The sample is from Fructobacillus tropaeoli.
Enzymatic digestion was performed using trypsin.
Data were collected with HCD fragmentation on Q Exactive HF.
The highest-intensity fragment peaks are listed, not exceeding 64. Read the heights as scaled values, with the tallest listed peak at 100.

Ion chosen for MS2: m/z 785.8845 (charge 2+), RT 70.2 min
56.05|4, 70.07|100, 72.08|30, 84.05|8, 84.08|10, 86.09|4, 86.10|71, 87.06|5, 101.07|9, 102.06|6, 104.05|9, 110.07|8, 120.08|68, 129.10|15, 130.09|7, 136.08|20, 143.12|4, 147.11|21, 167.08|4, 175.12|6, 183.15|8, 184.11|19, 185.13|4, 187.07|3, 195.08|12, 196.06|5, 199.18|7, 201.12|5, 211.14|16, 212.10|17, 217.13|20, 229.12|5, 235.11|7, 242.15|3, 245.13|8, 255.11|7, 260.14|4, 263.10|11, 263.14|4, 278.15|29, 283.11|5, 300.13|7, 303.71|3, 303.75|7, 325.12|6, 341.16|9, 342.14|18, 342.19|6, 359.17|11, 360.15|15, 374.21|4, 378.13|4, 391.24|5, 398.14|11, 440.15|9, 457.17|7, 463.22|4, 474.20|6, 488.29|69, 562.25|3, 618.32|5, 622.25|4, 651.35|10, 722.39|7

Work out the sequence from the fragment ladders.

The 2+ precursor at m/z 785.8845 corresponds to a neutral mass of 1569.754 Da.

y series | from C-terminus | start H2O + H+ (19.018):
y1 147.11: +128.09 = K
y2 278.15: +131.04 = M
y3 391.24: +113.09 = L/I
y4 488.29: +97.05 = P
y5 651.35: +163.06 = Y
y6 722.39: +71.04 = A
Going from the last y ion to the whole peptide (MH+): 848.37 = residues not identified by this step

The b series is read from the N-terminus and starts from a proton (1.007):
b2 212.10: +211.09 = a gap that may be N + P (this step gives no order)
b3 359.17: +147.07 = F
b4 474.20: +115.03 = D

Across the two ladders, b 474.20 to the complement of y 722.39: 375.18 = residues not identified by this step

What the steps support is [211.09]FD[375.18]AYPLMK; they leave the rest open. I and L are not distinguished.

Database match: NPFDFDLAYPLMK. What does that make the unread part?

NP accounts for the 211.09 gap (calc. 211.096).
FDL accounts for the 375.18 gap (calc. 375.179).
Whole peptide: calculated 1569.754 Da, measured 1569.754.

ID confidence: near certain, 99%
Peak identities: 70.07 = Imm-P | 84.08 = Imm-K-NH3 | 86.10 = Imm-L/I | 87.06 = a1 | 104.05 = Imm-M | 120.08 = Imm-F | 129.10 = y1-H2O | 130.09 = y1-NH3 | 136.08 = Imm-Y | 147.11 = y1 | 183.15 = internal-PL-CO | 184.11 = a2 | 185.13 = internal-LA | 195.08 = b2-NH3 | 201.12 = internal-DL-CO | 211.14 = internal-PL | 212.10 = b2 | 217.13 = internal-PF-CO | 229.12 = internal-DL | 235.11 = internal-AY | 245.13 = internal-PF | 260.14 = y2-H2O | 263.10 = internal-FD | 278.15 = y2 | 341.16 = b3-H2O | 342.14 = b3-NH3 | 342.19 = internal-PLM | 359.17 = b3 | 360.15 = internal-PFD | 374.21 = y3-NH3 | 378.13 = internal-DFD | 391.24 = y3 | 457.17 = b4-NH3 | 463.22 = internal-DLAY | 474.20 = b4 | 488.29 = y4 | 622.25 = internal-PFDFD | 651.35 = y5 | 722.39 = y6